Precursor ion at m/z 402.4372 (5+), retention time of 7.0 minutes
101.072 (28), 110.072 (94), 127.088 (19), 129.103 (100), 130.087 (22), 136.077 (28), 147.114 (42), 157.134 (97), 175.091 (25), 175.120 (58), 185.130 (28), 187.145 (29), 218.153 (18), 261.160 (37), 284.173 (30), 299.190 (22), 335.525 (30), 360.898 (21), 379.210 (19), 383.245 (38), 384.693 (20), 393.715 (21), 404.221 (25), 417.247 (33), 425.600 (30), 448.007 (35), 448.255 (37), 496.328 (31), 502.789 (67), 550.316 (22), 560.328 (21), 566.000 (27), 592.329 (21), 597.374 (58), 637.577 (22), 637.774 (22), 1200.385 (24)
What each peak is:
- y1, 147.11
- y2, 284.17
- y3, 383.25
- y4, 496.33
- y5, 597.37
- y5²⁺, 299.19
- y15³⁺, 566.00
- b2, 185.13
- y1-H2O, 129.10
- y1-NH3, 130.09
- a2, 157.13
- internal IQH, 379.21
- Imm-Q, 101.07
- Imm-H, 110.07
Peptide call: AIQHAVDHKKPSVTLVHK, probability 90%
Calculated monoisotopic mass: 2007.1378 Da
Mass error: +5.9 ppm
Cleavages seen: 7 of 17
Protein match: isocitrate dehydrogenase (NADP(+)) (C3Y92_12950, A0A4P6HM41)
Neutral mass: 2007.150 Da
Residues whose order the peaks leave open: A1-I2, H4-V13

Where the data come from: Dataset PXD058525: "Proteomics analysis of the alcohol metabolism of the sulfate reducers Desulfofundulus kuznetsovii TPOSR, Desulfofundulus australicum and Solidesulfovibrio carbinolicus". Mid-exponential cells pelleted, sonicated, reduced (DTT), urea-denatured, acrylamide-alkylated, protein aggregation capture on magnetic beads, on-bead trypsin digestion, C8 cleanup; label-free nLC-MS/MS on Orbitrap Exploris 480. Experimental condition: material: cells; genotype: wild type; treatment: electron donor: ethanol; dose: 20 mM; medium: sulfate basal medium with cobalt and vitamin B12; time: mid-exponential phase. Digest: trypsin. MS2 spectra: HCD, acquired on Orbitrap Exploris 480.